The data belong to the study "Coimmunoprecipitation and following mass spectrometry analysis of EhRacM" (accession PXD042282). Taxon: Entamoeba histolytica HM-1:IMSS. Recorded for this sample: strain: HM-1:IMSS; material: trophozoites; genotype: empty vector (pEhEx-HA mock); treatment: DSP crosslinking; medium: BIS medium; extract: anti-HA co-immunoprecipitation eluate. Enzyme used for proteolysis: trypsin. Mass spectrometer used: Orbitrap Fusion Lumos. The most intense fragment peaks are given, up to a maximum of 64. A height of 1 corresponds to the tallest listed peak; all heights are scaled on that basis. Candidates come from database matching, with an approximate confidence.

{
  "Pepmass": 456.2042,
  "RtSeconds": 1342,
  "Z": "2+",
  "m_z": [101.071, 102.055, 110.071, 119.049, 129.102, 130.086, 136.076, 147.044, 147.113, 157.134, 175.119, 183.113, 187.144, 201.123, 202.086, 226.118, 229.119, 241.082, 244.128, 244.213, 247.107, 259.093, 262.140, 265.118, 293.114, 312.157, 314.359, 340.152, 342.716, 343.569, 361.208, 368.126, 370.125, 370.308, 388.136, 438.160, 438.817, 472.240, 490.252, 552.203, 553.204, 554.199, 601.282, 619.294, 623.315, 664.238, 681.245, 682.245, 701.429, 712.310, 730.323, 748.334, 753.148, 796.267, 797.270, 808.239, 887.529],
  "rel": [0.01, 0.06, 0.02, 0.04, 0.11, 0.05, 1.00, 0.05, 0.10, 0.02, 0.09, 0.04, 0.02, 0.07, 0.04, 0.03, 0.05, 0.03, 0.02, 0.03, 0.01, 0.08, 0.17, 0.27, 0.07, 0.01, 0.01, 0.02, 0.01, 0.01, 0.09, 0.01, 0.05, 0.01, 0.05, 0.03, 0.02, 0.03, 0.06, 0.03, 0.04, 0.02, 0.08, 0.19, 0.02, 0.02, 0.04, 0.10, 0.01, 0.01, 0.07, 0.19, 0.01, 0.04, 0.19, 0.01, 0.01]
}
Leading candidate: YEEEVDK (confident)
Calculated monoisotopic mass: 910.3920 Da
Precursor mass error: +2.0 ppm
Matched intensity: 73%
Bonds covered: 6 of 6
Taxon: Entamoeba histolytica
Neutral mass: 910.394 Da
Residues whose order the peaks leave open: none
Assignments:
  136.076 Y immonium
  265.118 a2
  748.334 y6
  619.294 y5
  262.140 y2
  129.102 y1-H2O
  147.113 y1
  361.208 y3
  259.093 int. EE
  601.282 y5-H2O
  293.114 b2
  201.123 int. EV-CO
  730.323 y6-H2O
  102.055 E immonium
  490.252 y4
  229.119 int. EV
  388.136 int. EEE
  130.086 y1-NH3
  370.125 int. EEE-H2O
  241.082 int. EE-H2O
  472.240 y4-H2O
  244.128 y2-H2O